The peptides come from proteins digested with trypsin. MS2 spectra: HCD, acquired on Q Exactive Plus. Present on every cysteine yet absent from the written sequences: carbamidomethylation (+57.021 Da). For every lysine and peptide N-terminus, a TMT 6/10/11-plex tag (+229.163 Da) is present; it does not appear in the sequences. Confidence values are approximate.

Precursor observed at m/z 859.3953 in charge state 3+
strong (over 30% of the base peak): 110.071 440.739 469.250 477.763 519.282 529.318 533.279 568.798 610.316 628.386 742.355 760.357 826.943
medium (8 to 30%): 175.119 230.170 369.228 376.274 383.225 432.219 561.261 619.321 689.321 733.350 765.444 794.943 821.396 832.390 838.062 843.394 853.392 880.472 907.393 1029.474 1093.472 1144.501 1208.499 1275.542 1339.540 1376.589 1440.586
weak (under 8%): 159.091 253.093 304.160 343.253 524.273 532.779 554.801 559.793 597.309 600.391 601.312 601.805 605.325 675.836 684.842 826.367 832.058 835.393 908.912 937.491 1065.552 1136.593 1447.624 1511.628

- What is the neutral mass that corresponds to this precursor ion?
  2575.164 Da, calculated as (m/z − 1.00728) × 3.

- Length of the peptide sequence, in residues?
  The peptide has 20 residues.

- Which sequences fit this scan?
  IGEVHDGQATMDWM[+15.9949]AQEQER
Probability: 99%

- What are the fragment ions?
  m/z 110.071: imm(H)
m/z 159.091: imm(W)
m/z 175.119: y1
m/z 230.170: whole tag
m/z 253.093: HD internal
m/z 304.160: y2
m/z 343.253: b1
m/z 383.225: b5++
m/z 432.219: y3
m/z 440.739: b6++
m/z 469.250: b7++
m/z 524.273: b8-H2O++
m/z 529.318: b3
m/z 533.279: b8++
m/z 559.793: b9-H2O++
m/z 561.261: y4
m/z 568.798: b9++
m/z 600.391: a4
m/z 610.316: b10-H2O++
m/z 619.321: b10++
m/z 628.386: b4
m/z 675.836: b11-H2O++
m/z 684.842: b11++
m/z 689.321: y5
m/z 733.350: b12-H2O++
m/z 742.355: b12++
m/z 760.357: y6
m/z 765.444: b5
m/z 835.393: b13++
m/z 838.062: p-CH4SO+++
m/z 843.394: y7-CH4SO
m/z 853.392: p-H2O+++
m/z 880.472: b6
m/z 907.393: y7
m/z 908.912: b14++
m/z 937.491: b7
m/z 1029.474: y8-CH4SO
m/z 1065.552: b8
m/z 1093.472: y8
m/z 1136.593: b9
m/z 1144.501: y9-CH4SO
m/z 1208.499: y9
m/z 1275.542: y10-CH4SO
m/z 1339.540: y10
m/z 1376.589: y11-CH4SO
m/z 1440.586: y11
m/z 1447.624: y12-CH4SO
m/z 1511.628: y12

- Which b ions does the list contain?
  b1, b3, b4, b5, b6, b7, b8, b9, b10, b11, b12, b13 and b14.